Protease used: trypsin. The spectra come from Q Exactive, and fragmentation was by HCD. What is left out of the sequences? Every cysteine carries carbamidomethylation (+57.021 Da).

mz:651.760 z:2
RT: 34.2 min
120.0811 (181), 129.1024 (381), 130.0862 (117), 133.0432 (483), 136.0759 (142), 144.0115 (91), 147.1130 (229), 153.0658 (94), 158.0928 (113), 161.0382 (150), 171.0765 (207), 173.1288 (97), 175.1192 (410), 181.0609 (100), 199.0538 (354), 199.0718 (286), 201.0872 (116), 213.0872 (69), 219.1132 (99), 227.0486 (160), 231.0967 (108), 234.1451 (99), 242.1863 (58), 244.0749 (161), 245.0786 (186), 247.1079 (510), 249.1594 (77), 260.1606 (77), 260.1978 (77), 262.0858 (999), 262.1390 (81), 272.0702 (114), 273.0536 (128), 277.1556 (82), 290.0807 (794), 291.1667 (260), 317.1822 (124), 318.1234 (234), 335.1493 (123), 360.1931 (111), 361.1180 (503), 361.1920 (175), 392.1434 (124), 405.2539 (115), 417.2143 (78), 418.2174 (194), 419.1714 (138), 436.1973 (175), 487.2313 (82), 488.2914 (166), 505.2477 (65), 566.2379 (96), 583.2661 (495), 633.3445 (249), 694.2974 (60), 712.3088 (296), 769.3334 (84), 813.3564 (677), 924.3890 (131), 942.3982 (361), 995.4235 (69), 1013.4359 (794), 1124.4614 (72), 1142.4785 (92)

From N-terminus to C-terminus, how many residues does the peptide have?
10 amino acid residues.

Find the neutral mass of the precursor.
The m/z less the proton mass (1.00728), all multiplied by 2, is 1301.505 Da.

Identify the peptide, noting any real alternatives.
CEAETEFTCR
Confidence: 0.99

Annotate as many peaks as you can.
120.0811,imm F
133.0432,a1
158.0928,y1-NH3
175.1192,y1
201.0872,int. EA
213.0872,int. ET-H2O
231.0967,int. ET
262.0858,a2
272.0702,b2-H2O
290.0807,b2
318.1234,y2-NH3
335.1493,y2
361.1180,b3
419.1714,y3-NH3
436.1973,y3
566.2379,y4-NH3
583.2661,y4
694.2974,y5-H2O
712.3088,y5
813.3564,y6
924.3890,y7-H2O
942.3982,y7
995.4235,y8-H2O
1013.4359,y8
1124.4614,y9-H2O
1142.4785,y9

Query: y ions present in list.
y1, y2, y3, y4, y5, y6, y7, y8 and y9.

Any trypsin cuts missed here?
None.

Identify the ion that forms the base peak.
m/z 262.0858 is due to a2, that is, the first 2 residues (CE), charge 1+, minus CO.

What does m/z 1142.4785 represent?
The m/z 1142.4785 peak is y9, meaning the last 9 residues (EAETEFTCR), charge 1+.